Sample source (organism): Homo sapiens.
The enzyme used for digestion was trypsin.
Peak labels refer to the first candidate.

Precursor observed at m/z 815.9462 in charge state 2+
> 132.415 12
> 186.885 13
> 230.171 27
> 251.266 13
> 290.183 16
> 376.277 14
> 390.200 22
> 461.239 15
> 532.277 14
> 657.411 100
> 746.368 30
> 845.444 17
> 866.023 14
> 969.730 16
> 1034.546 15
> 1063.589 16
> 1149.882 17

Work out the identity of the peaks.
376.277	y1 +K[+229.1629]
657.411	y4 +PPS
390.200	b1 +[+229.1629]-C[+57.0215]
461.239	b2 +A
532.277	b3 +A
746.368	b5 +VD
845.444	b6 +V
230.171	whole tag

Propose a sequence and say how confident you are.
[+229.1629]-C[+57.0215]AAVDVEPPSK[+229.1629] (very strong)

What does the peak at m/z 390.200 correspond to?
You are looking at b1 at m/z 390.200, which corresponds to the first residue (C), charge 1+.